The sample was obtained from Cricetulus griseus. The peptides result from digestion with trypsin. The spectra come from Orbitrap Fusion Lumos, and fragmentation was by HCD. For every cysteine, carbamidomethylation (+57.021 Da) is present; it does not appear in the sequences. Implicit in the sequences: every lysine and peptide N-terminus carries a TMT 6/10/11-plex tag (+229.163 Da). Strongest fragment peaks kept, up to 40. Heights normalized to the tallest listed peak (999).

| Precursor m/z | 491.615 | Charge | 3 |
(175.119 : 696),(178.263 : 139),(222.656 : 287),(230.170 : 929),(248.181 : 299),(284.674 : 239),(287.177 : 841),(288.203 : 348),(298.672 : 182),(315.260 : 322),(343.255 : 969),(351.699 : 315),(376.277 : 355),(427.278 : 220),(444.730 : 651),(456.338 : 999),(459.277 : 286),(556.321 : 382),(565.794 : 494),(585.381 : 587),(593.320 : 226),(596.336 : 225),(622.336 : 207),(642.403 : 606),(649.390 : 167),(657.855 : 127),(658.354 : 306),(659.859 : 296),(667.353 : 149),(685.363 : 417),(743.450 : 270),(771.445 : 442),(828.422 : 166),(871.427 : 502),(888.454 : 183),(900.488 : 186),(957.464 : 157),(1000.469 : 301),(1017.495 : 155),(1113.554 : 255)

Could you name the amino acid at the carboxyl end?
Arginine, i.e. R.

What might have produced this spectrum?
LLEGEEERLR - 0.99

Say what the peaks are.
456.338 is b2, 343.255 is b1, 230.170 is whole tag, 287.177 is y4++, 175.119 is y1, 444.730 is y7++, 642.403 is b4, 585.381 is b3, 871.427 is y7-NH3, 565.794 is y9++, 771.445 is b5, 685.363 is y5-NH3, 556.321 is y4-NH3, 288.203 is y2, 315.260 is a1, 351.699 is y5++, 1000.469 is y8-NH3, 222.656 is y3++, 743.450 is a5, 1113.554 is y9-NH3, 593.320 is b8++, 427.278 is y3-NH3, 900.488 is b6, 888.454 is y7, 1017.495 is y8